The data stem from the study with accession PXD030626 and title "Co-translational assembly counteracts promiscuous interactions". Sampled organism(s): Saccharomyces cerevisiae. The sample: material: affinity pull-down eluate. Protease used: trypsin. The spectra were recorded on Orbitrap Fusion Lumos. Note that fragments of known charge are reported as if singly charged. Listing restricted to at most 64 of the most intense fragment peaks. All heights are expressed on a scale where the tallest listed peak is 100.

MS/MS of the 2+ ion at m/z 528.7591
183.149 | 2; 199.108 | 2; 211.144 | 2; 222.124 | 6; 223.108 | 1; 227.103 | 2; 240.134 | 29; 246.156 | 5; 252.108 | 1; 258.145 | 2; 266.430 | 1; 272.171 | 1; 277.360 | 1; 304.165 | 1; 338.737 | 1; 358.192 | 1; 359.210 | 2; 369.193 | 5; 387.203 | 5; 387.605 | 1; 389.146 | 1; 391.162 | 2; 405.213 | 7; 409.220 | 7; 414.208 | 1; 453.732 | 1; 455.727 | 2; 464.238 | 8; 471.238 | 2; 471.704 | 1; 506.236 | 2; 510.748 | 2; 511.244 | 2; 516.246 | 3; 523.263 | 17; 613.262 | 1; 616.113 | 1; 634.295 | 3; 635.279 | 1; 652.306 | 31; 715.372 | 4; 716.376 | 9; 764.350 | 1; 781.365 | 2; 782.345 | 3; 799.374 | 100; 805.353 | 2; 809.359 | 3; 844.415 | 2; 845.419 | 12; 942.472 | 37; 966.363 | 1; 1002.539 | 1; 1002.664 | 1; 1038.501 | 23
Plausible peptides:
#1 EKFENYAR, 99%
Calculated mass: 1055.5036 Da; Precursor error: +0.0 ppm; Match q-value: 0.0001
Peak identities: 240.134 = b2-H2O, 246.156 = y2, 258.145 = b2, 387.203 = b3-H2O, 391.162 = internal FEN, 405.213 = b3, 409.220 = y3, 455.727 = y7-NH3²⁺, 464.238 = y7²⁺, 506.236 = y4-NH3, 516.246 = b4-H2O, 523.263 = y4, 634.295 = y5-H2O, 635.279 = y5-NH3, 652.306 = y5, 781.365 = y6-H2O, 782.345 = y6-NH3, 799.374 = y6